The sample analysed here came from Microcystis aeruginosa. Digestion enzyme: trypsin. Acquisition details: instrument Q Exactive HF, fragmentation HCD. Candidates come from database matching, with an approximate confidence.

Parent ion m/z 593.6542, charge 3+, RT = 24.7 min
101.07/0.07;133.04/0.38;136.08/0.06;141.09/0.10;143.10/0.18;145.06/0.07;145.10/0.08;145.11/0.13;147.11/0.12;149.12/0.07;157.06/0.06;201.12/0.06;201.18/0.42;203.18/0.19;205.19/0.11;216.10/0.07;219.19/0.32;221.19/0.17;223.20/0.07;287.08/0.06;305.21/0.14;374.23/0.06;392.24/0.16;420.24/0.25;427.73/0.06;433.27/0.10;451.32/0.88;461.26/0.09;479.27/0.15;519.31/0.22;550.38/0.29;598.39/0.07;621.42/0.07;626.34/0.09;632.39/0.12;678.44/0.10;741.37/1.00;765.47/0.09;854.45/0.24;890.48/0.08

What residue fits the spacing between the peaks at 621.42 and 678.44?
With a residue mass of 57.02, glycine (G) matches the gap of 57.02.

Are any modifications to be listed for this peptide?
Reportable modification: yes; an iTRAQ 8-plex tag on the N-terminus, carbamidomethylation on C6 and an iTRAQ 8-plex tag on K11.

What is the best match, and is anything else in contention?
[+304.2054]-SSFDLC[+57.0215]SGAVK[+304.2054], 99%

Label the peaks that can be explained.
- 133.04: C(cam) immonium
- 145.06: internal-SG
- 216.10: internal-SGA
- 305.21: intact tag
- 374.23: y5-H2O++
- 392.24: b1
- 451.32: y1
- 461.26: b2-H2O
- 479.27: b2
- 550.38: y2
- 621.42: y3
- 626.34: b3
- 678.44: y4
- 741.37: b4
- 765.47: y5
- 854.45: b5